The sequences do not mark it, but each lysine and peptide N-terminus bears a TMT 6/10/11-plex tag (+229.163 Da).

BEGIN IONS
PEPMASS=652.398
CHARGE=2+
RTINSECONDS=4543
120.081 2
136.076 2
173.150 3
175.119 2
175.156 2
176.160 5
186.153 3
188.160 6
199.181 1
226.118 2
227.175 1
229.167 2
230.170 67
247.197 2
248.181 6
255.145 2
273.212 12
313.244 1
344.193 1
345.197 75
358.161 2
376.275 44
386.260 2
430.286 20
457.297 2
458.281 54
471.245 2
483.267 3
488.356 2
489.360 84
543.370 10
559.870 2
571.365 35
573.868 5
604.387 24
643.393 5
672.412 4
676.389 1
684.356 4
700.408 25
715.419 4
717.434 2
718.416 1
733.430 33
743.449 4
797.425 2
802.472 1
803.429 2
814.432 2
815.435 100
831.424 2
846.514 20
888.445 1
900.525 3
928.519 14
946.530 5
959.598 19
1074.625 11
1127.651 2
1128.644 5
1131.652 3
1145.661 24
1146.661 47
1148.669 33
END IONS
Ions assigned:
- y1, 376.275
- y2, 489.360
- y3, 604.387
- y4, 733.430
- y5, 846.514
- y6, 959.598
- b1, 345.197
- b2, 458.281
- b3, 571.365
- b4, 700.408
- b5, 815.435
- b6, 928.519
- y4-H2O, 715.419
- b5-H2O, 797.425
- a2, 430.286
- a3, 543.370
- a4, 672.412
- a6, 900.525
- parent-H2O++, 643.393
- int(LI-CO), 199.181
- int(LI), 227.175
- int(IED), 358.161
- int(LIED), 471.245
- intact tag, 230.170
Top hit: DLIEDIK
Confidence: probable, 85%
Also possible: DILEDIK (unlikely, 15%)
Mass alone cannot separate the I and L versions.
Backbone bonds with an ion: 6 of 6
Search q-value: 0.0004
Precursor neutral mass: 1302.781 Da

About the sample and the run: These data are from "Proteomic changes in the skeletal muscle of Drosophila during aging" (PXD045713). Taxon: Drosophila melanogaster. Conditions of this sample: run type: fraction series; strain: w1118; material: thorax (skeletal muscle), male; mixed conditions: age 1 week and 8 weeks; fraction: 8. Proteolytic enzyme: trypsin. Spectra were recorded on Orbitrap Fusion using HCD fragmentation.